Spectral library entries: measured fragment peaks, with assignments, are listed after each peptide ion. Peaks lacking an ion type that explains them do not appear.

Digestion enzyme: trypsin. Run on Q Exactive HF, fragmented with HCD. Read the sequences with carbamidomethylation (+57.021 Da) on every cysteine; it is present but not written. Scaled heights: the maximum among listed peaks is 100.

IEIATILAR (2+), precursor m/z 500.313
<pre>
158.092 [8%] (y1-NH3)
175.119 [50%] (y1)
215.139 [100%] (a2)
225.124 [4%] (b2-H2O)
243.134 [89%] (b2)
246.159 [5%] (y2)
268.166 [14%] (internal-IAT-H2O)
286.177 [7%] (internal-IAT)
328.223 [3%] (a3)
342.214 [7%] (y3-NH3)
356.216 [6%] (b3)
359.241 [11%] (y3)
472.324 [12%] (y4)
573.373 [34%] (y5)
644.409 [65%] (y6)
757.494 [77%] (y7)
868.532 [5%] (y8-H2O)
886.532 [35%] (y8)
</pre>
Match probability: 0.99

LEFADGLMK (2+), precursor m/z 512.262
<pre>
120.081 [100%] (imm. F)
129.102 [48%] (y1-H2O)
130.086 [15%] (y1-NH3)
147.113 [32%] (y1)
215.139 [97%] (a2)
243.134 [42%] (b2)
244.093 [5%] (internal-ADG)
260.145 [2%] (y2-H2O)
278.153 [25%] (y2)
302.153 [3%] (internal-GLM)
334.140 [4%] (internal-FAD)
357.179 [4%] (internal-ADGL)
391.161 [6%] (internal-FADG)
448.258 [15%] (y4)
563.287 [10%] (y5)
634.325 [16%] (y6)
781.392 [30%] (y7)
892.430 [3%] (y8-H2O)
910.436 [9%] (y8)
</pre>
Match probability: 0.99